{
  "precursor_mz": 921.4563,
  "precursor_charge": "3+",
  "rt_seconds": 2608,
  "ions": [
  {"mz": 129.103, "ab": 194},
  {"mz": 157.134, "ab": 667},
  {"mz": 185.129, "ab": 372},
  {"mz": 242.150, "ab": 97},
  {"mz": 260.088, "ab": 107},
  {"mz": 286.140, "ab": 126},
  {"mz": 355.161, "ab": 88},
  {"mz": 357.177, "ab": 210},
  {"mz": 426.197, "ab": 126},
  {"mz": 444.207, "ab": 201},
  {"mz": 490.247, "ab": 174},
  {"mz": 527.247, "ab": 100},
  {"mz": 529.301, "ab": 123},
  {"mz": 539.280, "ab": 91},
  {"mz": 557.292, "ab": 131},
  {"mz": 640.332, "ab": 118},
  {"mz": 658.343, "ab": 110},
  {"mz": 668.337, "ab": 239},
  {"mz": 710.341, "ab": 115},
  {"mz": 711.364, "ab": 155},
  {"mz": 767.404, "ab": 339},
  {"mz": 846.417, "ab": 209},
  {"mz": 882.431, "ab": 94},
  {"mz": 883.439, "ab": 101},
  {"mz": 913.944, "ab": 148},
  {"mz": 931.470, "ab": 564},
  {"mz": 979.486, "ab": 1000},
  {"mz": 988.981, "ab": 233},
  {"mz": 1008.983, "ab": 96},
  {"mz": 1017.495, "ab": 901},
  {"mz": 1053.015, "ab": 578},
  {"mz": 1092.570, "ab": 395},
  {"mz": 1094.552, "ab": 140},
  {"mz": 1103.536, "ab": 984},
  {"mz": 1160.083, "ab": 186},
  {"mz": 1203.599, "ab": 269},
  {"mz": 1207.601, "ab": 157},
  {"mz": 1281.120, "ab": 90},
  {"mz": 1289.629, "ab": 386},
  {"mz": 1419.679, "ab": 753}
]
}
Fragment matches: {"668.337": "y5", "767.404": "y6", "882.431": "y7", "979.486": "y8", "490.247": "y8^2+", "1092.570": "y9", "1207.601": "y10", "1419.679": "y12", "710.341": "y12^2+", "846.417": "y15^2+", "931.470": "y17^2+", "988.981": "y18^2+", "1017.495": "y19^2+", "1053.015": "y20^2+", "1103.536": "y21^2+", "1160.083": "y22^2+", "1203.599": "y23^2+", "1289.629": "y25^2+", "185.129": "b2", "242.150": "b3", "357.177": "b4", "444.207": "b5", "557.292": "b6", "658.343": "b7", "1008.983": "y19-NH3^2+", "1281.120": "y25-NH3^2+", "426.197": "b5-H2O", "539.280": "b6-H2O", "640.332": "b7-H2O", "711.364": "b8-H2O", "883.439": "b19-H2O^2+", "157.134": "a2", "529.301": "a6", "260.088": "internal-GDS", "286.140": "internal-LGD"}
Assignment: ALGDSLTAGN[Deamidated]GIGSKPDDLPDVTTQYR (very high, 99%)
Theoretical neutral mass: 2761.3406 Da | Matched intensity: 94% | Backbone bonds with an ion: 17 of 26 | Protein: Phospholipase B1, membrane-associated (PLB1, Q6P1J6) | Location: 743-769 | Species: Homo sapiens

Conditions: The sample originates from Homo sapiens. Fragment ions were generated by HCD.